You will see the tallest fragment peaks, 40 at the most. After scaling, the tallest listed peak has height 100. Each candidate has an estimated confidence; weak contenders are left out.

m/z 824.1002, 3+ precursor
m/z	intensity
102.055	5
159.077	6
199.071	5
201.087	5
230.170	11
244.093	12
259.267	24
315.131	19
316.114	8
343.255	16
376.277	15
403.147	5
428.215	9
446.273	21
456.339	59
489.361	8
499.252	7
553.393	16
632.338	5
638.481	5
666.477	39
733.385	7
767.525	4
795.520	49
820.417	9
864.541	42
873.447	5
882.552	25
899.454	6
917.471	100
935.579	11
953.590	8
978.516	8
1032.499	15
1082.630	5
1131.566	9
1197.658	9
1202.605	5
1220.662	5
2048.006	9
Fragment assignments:
| m/z | ion |
|---|---|
| 102.06 | imm(E) |
| 159.08 | internal SA |
| 201.09 | internal AE |
| 230.17 | whole tag |
| 316.11 | internal AED |
| 343.26 | b1 |
| 403.15 | internal SAED |
| 446.27 | y4 |
| 456.34 | b2 |
| 553.39 | b3 |
| 632.34 | y6 |
| 638.48 | a4 |
| 666.48 | b4 |
| 733.39 | y7 |
| 767.53 | a5 |
| 795.52 | b5 |
| 820.42 | y8 |
| 864.54 | b6-H2O |
| 882.55 | b6 |
| 899.45 | y9-H2O |
| 917.47 | y9 |
| 935.58 | b7-H2O |
| 953.59 | b7 |
| 1032.50 | y10 |
| 1082.63 | b8 |
| 1131.57 | y11 |
| 1197.66 | b9 |
| 1202.61 | y12 |
Leading candidate: (tmt)-LLPLESAEDAAVDPSTADLTGR (prob. 99%)
Mods: a TMT 6/10/11-plex tag on the N-terminus; Molecular formula: C103[13C]4H177N26[15N]O39; Mass error: -0.6 ppm; Intensity explained: 80%; Protein: Sporulenol synthase (sqhC, Q796C3); Location: 426-447; Measured neutral mass: 2469.279 Da; Order not fixed by the main ion series: A17-D18, L19-R22

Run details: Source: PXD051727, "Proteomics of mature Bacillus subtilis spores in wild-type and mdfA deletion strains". Derived from Bacillus subtilis PY79. Conditions of this sample: strain: PY79; material: mature spores; extract: high pH reversed-phase peptide fraction; fraction: 1. The peptides come from proteins digested with trypsin. Instrument for these spectra: Orbitrap Fusion.